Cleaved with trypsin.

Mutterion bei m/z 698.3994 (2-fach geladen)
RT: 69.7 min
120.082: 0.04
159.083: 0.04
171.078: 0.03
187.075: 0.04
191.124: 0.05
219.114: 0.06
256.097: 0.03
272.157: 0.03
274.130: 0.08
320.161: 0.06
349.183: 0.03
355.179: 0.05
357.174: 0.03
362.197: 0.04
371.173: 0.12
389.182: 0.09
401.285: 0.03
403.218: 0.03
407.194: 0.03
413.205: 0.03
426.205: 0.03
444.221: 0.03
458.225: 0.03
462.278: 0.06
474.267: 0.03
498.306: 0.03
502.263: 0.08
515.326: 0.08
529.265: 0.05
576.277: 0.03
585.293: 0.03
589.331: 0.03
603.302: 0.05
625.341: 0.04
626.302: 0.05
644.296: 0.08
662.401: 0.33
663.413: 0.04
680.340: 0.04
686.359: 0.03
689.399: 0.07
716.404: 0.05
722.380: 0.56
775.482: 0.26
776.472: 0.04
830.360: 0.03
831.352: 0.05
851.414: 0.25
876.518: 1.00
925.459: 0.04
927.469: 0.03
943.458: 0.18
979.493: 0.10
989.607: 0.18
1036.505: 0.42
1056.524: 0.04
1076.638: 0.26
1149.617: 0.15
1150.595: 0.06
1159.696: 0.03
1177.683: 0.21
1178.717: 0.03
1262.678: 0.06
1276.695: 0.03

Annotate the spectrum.
immonium F = 120.082 | a2 = 191.124 | b2 = 219.114 | b3 = 320.161 | b4-H2O = 389.182 | y3 = 401.285 | int TSIT = 403.218 | b4 = 407.194 | y4-NH3 = 498.306 | b5-H2O = 502.263 | y4 = 515.326 | y10^2+ = 589.331 | b6-H2O = 603.302 | y5 = 662.401 | y5 13C = 663.413 | precursor-H2O^2+ = 689.399 | b7-H2O = 716.404 | y6 = 775.482 | y7 = 876.518 | y8 = 989.607 | y9 = 1076.638 | y10-H2O = 1159.696 | y10 = 1177.683

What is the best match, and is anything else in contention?
AFTSITLFNILR (99%)

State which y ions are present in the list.
y3, y4, y5, y6, y7, y8, y9 and y10.

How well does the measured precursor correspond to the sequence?
The m/z should be 698.4034 in theory, so the error is -5.7 ppm.

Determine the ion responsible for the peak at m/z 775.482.
The ion at m/z 775.482 is y6, corresponding to the last 6 residues (LFNILR), charge 1+.